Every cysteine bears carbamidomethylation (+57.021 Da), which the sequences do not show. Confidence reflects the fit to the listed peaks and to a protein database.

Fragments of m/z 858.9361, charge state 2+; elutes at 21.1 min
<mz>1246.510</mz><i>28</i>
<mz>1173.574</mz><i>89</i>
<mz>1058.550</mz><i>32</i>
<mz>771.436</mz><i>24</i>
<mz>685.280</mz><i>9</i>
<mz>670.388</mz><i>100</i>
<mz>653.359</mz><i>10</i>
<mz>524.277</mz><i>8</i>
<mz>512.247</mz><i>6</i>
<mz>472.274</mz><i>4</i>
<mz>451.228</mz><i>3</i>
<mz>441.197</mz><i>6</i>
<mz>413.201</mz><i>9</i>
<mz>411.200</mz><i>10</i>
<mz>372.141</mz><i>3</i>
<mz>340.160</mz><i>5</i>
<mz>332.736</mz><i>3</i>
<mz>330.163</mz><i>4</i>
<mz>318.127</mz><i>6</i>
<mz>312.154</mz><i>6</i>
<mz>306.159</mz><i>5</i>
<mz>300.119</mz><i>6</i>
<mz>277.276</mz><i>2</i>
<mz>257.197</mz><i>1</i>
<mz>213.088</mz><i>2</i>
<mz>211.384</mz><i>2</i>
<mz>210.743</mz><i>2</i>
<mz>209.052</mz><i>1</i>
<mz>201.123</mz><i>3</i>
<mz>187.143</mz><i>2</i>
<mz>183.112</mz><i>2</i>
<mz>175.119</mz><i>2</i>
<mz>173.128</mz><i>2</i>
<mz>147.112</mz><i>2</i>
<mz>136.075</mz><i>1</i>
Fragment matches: [(147.112, "y1+"), (670.388, "y6+"), (771.436, "y7+"), (1058.550, "y10+"), (1173.574, "y11+"), (201.123, "b2+"), (330.163, "b3+"), (653.359, "y6-NH3+"), (183.112, "b2-H2O+"), (312.154, "b3-H2O+"), (413.201, "b4-H2O+"), (173.128, "a2+"), (340.160, "internal PQN"), (411.200, "internal PQNA")]
Putative peptide: ISETLDDTATPQNAIK [90%]
Modified residues: none | Elemental formula: C72H121N19O29 | Mass error: -0.1 ppm | Intensity explained: 74% | Species: Chlamydomonas reinhardtii | Observed mass: 1715.858 Da | Order not fixed by the main ion series: I1-S2, T4-L5, D7-A9, P11-I15

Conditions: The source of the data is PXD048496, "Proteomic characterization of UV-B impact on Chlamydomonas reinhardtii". This sample is of Chlamydomonas reinhardtii origin. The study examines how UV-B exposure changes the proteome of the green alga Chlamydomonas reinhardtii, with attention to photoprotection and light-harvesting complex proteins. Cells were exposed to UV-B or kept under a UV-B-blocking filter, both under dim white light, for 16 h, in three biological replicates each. enzyme=trypsin. Acquisition instrument: Q Exactive HF.